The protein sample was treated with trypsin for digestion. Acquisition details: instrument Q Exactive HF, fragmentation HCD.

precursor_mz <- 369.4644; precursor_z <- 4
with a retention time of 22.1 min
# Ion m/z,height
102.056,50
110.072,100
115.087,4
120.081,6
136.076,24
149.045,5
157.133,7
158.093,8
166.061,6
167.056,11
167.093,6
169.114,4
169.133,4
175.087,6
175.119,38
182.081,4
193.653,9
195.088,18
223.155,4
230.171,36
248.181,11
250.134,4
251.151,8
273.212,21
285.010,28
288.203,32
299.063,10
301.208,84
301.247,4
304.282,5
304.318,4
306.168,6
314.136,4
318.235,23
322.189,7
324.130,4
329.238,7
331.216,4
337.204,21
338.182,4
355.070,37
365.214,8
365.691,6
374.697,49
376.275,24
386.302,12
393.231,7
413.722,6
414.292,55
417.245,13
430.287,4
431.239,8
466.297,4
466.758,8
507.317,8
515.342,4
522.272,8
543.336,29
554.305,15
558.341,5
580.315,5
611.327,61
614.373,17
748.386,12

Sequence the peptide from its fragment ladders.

Neutral mass 1473.828 Da (precursor m/z 369.4644, 4+).

Beginning at water plus a proton (19.018), read the y ions from the C-terminus:
y1 175.119: +156.101 = R
y2 288.203: +113.084 = L/I
y3 417.245: +129.042 = E
y4 554.305: +137.060 = H
y5 611.327: +57.022 = G
y6 748.386: +137.059 = H
How far from the last y ion to MH+? 726.45 = an open gap

Beginning at a proton (1.007), read the b ions from the N-terminus:
b1 301.208: +300.201 = A with the terminal +229.16
b2 414.292: +113.084 = L/I
b3 543.336: +129.044 = E
b4 614.373: +71.037 = A

Across the two ladders, b 614.373 to the complement of y 748.386: 113.08 = L/I

The matching sequence is [TMT6plex]-AIEALHGHELR, which has a calculated mass of 1473.826 Da. The masses do not tell L from I, so that choice is not read from the ladders.

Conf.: very high, 99%
Identified fragments:
ion	m/z
Imm-H	110.072
b_1	301.208
y_5	611.327
b_2	414.292
Imm-E	102.056
y_6 2+	374.697
y_1	175.119
cleaved tag	230.171
y_2	288.203
b_3	543.336
a_1	273.212
int. HG	195.088
b_4	614.373
y_4	554.305
y_3	417.245
a_2	386.302
y_6	748.386
int. LH	251.151
y_7 2+	431.239
y_8 2+	466.758
y_9-H2O 2+	522.272
y_1-NH3	158.093
int. ALH	322.189
y_5 2+	306.168
y_6-H2O 2+	365.691
int. HG-CO	167.093
int. GHE	324.130
int. LH-CO	223.155
a_3	515.342
y_6 3+	250.134